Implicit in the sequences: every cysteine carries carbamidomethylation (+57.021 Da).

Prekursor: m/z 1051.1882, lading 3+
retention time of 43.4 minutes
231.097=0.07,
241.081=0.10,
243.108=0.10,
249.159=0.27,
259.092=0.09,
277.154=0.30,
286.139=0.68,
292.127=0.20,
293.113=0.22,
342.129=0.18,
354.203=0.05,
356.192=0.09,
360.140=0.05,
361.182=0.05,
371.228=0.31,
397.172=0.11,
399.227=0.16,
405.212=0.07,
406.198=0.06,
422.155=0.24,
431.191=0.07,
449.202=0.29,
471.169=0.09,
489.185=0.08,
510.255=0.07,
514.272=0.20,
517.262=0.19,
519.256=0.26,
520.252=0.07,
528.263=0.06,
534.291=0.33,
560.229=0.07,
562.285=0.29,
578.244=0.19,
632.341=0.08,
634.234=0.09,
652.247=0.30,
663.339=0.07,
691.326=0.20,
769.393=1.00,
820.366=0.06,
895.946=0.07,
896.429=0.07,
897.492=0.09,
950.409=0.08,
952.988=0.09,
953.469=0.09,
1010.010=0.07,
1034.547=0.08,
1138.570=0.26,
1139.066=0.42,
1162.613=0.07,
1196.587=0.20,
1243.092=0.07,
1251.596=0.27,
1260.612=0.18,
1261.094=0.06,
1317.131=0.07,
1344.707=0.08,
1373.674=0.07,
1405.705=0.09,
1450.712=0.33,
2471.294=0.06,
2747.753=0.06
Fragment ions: 514.272 = y5; 769.393 = y8; 897.492 = y9; 1034.547 = y10; 1162.613 = y11; 1405.705 = y14; 896.429 = y18++; 952.988 = y19++; 1139.066 = y23++; 1196.587 = y24++; 1260.612 = y25++; 1317.131 = y26++; 277.154 = b2; 405.212 = b3; 519.256 = b4; 632.341 = b5; 1251.596 = y25-H2O++; 249.159 = a2; 243.108 = int(QGG); 356.192 = int(QNI)
Matches:
1) IYQNIQDGSLDLN(deam)AAESGVQHKPSAPQGGR (tentative)
2) IYQNIQDGSLDLNAAESGVQHKPSAPQGGR as its M+1 isotope (speculative)
Deamidation and a 13C precursor both add about 1 Da.
Neutral mass: 3150.543 Da

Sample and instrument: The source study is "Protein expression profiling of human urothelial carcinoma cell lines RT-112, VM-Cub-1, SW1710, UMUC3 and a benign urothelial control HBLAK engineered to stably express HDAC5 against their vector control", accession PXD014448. The biological material was derived from Homo sapiens. Cells lysed in urea/thiourea/CHAPS buffer, proteins stacked in acrylamide gel, in-gel trypsin digestion; label-free LC-MS on Ultimate 3000 RSLC with 2 h gradient and Q Exactive Plus, data-dependent top10; MaxQuant LFQ. Cleaved with trypsin. Fragmentation: HCD.